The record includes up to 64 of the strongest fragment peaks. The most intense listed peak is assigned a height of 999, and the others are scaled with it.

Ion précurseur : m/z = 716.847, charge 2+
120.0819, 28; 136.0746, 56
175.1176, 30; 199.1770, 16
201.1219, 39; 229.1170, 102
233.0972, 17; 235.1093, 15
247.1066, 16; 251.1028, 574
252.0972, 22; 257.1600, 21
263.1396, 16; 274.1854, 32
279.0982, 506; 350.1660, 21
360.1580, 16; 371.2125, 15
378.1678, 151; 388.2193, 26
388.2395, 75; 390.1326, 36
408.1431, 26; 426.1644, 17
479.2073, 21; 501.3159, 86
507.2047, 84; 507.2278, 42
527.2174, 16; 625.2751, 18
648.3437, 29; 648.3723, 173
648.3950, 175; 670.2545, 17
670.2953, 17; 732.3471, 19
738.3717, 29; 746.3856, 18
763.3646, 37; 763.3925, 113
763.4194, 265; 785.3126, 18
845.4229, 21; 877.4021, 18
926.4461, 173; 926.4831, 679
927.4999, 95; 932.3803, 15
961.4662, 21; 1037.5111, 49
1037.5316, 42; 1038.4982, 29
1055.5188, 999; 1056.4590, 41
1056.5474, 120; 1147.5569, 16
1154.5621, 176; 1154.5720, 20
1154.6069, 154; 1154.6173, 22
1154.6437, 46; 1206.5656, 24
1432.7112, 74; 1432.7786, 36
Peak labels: y1 (175.1176) | y2 (274.1854) | y4 (501.3159) | y5 (648.3723) | y6 (763.4194) | y7 (926.4831) | y8 (1055.5188) | y9 (1154.5720) | b2 (279.0982) | b3 (378.1678) | b4 (507.2047) | b6 (785.3126) | b7 (932.3803) | y2-NH3 (257.1600) | y6-NH3 (746.3856) | y8-H2O (1037.5111) | y8-NH3 (1038.4982) | b3-H2O (360.1580) | a2 (251.1028) | a3 (350.1660) | internal-VE-CO (201.1219) | internal-VE (229.1170) | internal-YV (263.1396) | internal-EYD-H2O (390.1326) | internal-EYD (408.1431) | internal-YDF (426.1644) | F immonium (120.0819) | Y immonium (136.0746)
Hits: {"DYVEYDFLNVR": 0.99}
Modifications: none | Calculated mass: 1431.6670 Da | Backbone bonds with an ion: 8 of 10 | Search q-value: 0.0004 | Measured neutral mass: 1431.679 Da | Residues whose order the peaks leave open: D1-Y2, L8-N9

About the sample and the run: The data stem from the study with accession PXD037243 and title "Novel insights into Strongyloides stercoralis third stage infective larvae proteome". In terms of species, the sample is from Strongyloides stercoralis. Experimental condition: material: infective third-stage larvae (iL3); time: 3 days agar plate culture; extract: RapiGest SF in TEAB lysate, tryptic digest. Protease: trypsin. What were the spectra measured on? TripleTOF 5600.